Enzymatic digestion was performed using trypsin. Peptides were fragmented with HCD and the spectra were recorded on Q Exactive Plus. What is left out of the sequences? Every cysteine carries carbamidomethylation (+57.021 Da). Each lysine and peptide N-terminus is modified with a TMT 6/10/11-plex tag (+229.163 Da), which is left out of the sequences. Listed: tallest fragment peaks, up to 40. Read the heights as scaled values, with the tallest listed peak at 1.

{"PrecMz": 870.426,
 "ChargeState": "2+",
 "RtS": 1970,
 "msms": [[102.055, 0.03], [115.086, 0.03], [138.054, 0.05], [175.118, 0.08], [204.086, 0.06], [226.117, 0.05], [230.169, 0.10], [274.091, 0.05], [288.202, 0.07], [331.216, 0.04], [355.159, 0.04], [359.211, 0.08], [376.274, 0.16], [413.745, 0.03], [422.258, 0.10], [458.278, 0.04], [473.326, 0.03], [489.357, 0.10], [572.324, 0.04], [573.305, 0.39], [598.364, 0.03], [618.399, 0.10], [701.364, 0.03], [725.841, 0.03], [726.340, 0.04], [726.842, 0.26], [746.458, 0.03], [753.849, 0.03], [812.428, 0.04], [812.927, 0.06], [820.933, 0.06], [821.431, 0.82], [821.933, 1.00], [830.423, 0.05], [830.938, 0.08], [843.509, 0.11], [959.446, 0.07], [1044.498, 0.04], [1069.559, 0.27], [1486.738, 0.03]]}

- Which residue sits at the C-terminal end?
  Residue: arginine (R).

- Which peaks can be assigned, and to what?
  {"175.118": "y1 +R", "288.202": "y2 +L", "359.211": "b1 +E", "458.278": "b2 +V", "573.305": "b3 +D", "1044.498": "b8", "598.364": "y5-H3PO4", "1069.559": "y10-H3PO4", "331.216": "a1", "821.431": "precursor-H3PO4++", "102.055": "imm(E)", "230.169": "cleaved tag", "821.933": "precursor-H3PO4++ iso1"}

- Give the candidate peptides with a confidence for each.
  EVDPSTGELQS[Phospho]LR
Conf.: 98%

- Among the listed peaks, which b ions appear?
  b1, b2, b3 and b8.

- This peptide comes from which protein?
  Protein ref(2)P (sqstm1, F1Q5Z8), residues 349 to 361.